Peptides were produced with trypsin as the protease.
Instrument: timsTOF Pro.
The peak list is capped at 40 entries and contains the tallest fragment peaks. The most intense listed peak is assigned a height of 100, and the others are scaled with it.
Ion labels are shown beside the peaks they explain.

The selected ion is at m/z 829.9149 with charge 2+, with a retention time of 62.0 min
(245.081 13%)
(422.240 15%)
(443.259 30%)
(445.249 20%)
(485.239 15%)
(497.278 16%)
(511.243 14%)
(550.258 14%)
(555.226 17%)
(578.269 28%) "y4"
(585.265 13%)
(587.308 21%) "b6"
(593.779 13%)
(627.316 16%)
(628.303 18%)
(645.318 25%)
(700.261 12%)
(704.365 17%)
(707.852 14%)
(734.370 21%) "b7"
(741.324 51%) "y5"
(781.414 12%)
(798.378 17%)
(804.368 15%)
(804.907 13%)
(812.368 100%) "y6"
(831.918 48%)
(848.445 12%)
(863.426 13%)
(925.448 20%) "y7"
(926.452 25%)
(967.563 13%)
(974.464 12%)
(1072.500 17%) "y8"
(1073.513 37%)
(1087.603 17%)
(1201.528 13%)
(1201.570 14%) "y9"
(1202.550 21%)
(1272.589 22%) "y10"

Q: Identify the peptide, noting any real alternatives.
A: ALTTAEFLAYQC(+71.04)EK - 99%

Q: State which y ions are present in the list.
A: y4, y5, y6, y7, y8, y9 and y10.

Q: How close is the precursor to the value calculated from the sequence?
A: Referenced to the computed m/z of 829.9084, the error is +7.9 ppm.

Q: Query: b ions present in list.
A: b6 and b7.

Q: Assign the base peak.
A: The signal at m/z 812.368 corresponds to y6, namely the last 6 residues (AYQCEK), charge 1+.